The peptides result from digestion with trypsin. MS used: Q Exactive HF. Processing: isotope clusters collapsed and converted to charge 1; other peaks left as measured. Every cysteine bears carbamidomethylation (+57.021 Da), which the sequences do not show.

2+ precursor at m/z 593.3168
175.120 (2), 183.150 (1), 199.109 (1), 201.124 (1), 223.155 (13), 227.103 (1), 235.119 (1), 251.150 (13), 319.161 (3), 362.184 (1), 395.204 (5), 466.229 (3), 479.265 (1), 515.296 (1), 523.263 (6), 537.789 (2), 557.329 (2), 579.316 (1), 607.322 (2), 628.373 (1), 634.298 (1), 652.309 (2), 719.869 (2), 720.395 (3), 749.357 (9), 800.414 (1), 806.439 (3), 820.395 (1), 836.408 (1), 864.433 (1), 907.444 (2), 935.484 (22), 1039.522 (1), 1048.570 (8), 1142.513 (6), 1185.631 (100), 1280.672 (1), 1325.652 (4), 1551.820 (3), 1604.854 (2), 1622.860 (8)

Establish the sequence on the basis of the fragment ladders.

The precursor's neutral mass is 1184.619 Da, given m/z 593.3168 and charge 2+.

From a start of water plus a proton (19.018), the y ions read from the C-terminal end:
y(n) 319.161: +300.143 = a gap, not read here
y(n) 466.229: +147.068 = F
y(n) 579.316: +113.087 = L/I
y(n) 806.439: +227.123 = a gap, perhaps A + R, or L/I + N, or Q + V
y(n) 935.484: +129.045 = E
y(n) 1048.570: +113.086 = L/I
Delta (MH+ - last y): 137.06 = H

The b-ion series, read from the N-terminus, with a start of 1.007 (one proton):
b2 251.150: +250.143 = a gap, perhaps H + L/I
b4 479.265: +228.115 = a gap, perhaps D + L/I, or E + V
b5 607.322: +128.057 = Q
b6 720.395: +113.073 = L/I
b(n) 1039.522: +319.127 = a gap, not read here
Delta mass, final b ion to full peptide (MH+ minus water): 128.09 = K

The complement of y 806.439 lies 99.07 from b 479.265: V
The complement of y 319.161 lies 172.05 from b 1039.522: a gap, perhaps D + G

Partial sequence: HLEVQLF<172.05>K. I and L are not distinguished.

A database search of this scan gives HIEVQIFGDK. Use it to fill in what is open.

172.05 = GD (calculated 172.048)
Calculated mass 1184.619 Da; observed 1184.619 Da.

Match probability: 99%
Fragment assignments: 319.161 y3; 466.229 y4; 579.316 y5; 806.439 y7; 935.484 y8; 1048.570 y9; 251.150 b2; 479.265 b4; 607.322 b5; 720.395 b6; 1039.522 b9; 362.184 b3-H2O; 223.155 a2; 1185.631 parent